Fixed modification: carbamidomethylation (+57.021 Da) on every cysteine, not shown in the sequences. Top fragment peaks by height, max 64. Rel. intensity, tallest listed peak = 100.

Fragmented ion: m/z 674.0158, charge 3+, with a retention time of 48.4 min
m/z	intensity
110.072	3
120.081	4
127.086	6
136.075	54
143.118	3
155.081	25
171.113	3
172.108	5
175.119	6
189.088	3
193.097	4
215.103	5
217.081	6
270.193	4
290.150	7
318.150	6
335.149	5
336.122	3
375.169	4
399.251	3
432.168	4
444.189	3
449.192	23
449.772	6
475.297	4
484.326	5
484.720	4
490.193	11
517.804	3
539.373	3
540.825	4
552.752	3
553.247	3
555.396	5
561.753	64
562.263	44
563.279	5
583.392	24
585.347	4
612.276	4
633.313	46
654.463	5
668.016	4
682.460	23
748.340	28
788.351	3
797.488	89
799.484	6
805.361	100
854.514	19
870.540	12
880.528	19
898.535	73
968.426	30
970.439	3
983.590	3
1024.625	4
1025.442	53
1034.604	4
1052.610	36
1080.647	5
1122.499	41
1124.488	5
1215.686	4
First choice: LRLTVVDTPGYGDAINCR
Probability correct: 0.99
Formula: C86H142N26O28S; Theoretical neutral mass: 2019.0208 Da; Mass error: +2.4 ppm; Neutral mass: 2019.026 Da
Assignments: 175.12 y1 | 335.15 y2 | 449.19 y3 | 633.31 y5 | 748.34 y6 | 805.36 y7 | 968.43 y8 | 484.72 y8^2 | 1025.44 y9 | 1122.50 y10 | 561.75 y10^2 | 612.28 y11^2 | 270.19 b2 | 484.33 b4 | 583.39 b5 | 682.46 b6 | 797.49 b7 | 399.25 b7^2 | 898.54 b8 | 449.77 b8^2 | 1052.61 b10 | 432.17 y3-NH3 | 552.75 y10-H2O^2 | 127.09 b2-NH3^2 | 880.53 b8-H2O | 1034.60 b10-H2O | 517.80 b10-H2O^2 | 555.40 a5 | 654.46 a6 | 870.54 a8 | 668.02 p-H2O^3 | 155.08 internal PG | 189.09 internal DT-CO | 215.10 internal VD | 217.08 internal DT | 375.17 internal PGYG | 490.19 internal PGYGD | 136.08 Y immonium

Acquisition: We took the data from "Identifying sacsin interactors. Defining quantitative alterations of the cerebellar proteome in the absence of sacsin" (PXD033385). The study covers Homo sapiens and Mus musculus. The study asks what sacsin, the protein lost in the neurodegenerative ataxia ARSACS, does in neurons. Endogenous sacsin was immunoprecipitated from SH-SY5Y cells differentiated into neurons, with SACS knockout cells as the negative control, to find its interactors. Label-free proteomics compared cerebella of 5-month-old Sacs knockout and wild-type mice (3 each, each injected twice). Sample conditions: strain: C57BL/6; material: cerebellum; genotype: Sacs knockout; extract: whole tissue lysate (8 M urea); method: Orbitrap Exploris 480. Cleaved with trypsin. Dissociation method: HCD.